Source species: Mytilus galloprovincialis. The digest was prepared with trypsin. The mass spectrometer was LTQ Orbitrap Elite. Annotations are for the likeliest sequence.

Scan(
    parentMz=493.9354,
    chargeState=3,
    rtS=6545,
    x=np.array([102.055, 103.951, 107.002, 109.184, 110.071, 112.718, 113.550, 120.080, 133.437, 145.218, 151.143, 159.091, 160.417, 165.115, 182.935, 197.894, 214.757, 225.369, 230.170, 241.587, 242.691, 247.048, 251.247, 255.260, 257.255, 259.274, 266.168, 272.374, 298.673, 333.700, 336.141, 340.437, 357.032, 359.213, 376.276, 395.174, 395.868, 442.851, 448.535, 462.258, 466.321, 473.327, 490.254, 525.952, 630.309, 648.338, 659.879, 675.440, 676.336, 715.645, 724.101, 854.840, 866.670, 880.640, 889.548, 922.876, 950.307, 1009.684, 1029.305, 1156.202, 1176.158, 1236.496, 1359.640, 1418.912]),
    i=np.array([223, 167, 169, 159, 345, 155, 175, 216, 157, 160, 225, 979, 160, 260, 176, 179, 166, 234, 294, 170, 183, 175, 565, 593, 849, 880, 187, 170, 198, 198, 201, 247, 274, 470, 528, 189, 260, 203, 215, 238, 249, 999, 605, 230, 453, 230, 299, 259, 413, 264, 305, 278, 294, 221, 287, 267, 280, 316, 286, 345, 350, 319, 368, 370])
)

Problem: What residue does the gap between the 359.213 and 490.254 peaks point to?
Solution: The observed gap, 131.041, agrees with the residue mass of methionine (M), 131.040.

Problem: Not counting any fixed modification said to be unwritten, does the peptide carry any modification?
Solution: Yes. To report: a TMT 6/10/11-plex tag on the N-terminus and a TMT 6/10/11-plex tag on K8.

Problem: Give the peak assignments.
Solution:
| m/z | ion |
|---|---|
| 102.055 | Imm-E |
| 159.091 | Imm-W |
| 230.170 | tag ion |
| 359.213 | b1 |
| 376.276 | y1 |
| 462.258 | a2 |
| 473.327 | y2 |
| 490.254 | b2 |
| 648.338 | a3 |
| 676.336 | b3 |

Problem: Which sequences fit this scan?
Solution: (tmt)-EMWTETPK(tmt) (confidence 0.90)

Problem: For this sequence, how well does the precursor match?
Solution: Error -0.1 ppm vs. calculated m/z 493.9354.

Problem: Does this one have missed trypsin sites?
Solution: Missed sites: 0.

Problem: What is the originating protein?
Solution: Small nuclear ribonucleoprotein Sm D2 (AM593_03203, A0A3L5TV73), residues 85 to 92 (other genes whose proteins hold it: 1).

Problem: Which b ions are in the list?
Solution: b1, b2 and b3.